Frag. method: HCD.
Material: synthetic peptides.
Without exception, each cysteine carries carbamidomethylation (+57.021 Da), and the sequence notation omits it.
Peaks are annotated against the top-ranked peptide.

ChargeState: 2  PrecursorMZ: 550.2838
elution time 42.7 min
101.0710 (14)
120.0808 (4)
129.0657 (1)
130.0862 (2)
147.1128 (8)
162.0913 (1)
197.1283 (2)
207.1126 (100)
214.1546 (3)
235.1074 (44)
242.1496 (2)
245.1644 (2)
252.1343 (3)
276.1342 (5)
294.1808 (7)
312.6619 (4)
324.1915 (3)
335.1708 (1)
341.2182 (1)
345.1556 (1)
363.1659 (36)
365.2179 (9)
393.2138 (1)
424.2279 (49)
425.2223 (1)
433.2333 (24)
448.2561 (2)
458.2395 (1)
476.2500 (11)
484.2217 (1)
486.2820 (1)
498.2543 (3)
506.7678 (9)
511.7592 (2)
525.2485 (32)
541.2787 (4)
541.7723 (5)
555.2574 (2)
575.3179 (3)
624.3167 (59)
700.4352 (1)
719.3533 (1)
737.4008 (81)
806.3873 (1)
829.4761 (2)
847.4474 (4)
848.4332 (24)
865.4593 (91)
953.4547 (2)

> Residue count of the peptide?
Residue count: 9.

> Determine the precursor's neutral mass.
Neutral mass = 2 × (m/z − 1.00728) = 1098.553 Da.

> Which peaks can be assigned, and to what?
y1	147.1128
y2	294.1808
y3	365.2179
y4	525.2485
y5	624.3167
y5++	312.6619
y6	737.4008
y7	865.4593
y7++	433.2333
y8++	506.7678
b2	235.1074
b3	363.1659
b4	476.2500
b5	575.3179
b7	806.3873
b8	953.4547
y1-NH3	130.0862
y7-NH3	848.4332
y8-NH3++	498.2543
b3-H2O	345.1556
b4-H2O	458.2395
a2	207.1126
a3	335.1708
a4	448.2561
parent-H2O++	541.2787
parent-NH3++	541.7723
internal-QI-CO	214.1546
internal-QI	242.1496
internal-FQ	276.1342
internal-QIV	341.2182
Imm-Q	101.0710
Imm-F	120.0808

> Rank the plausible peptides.
SFQIVCAFK, high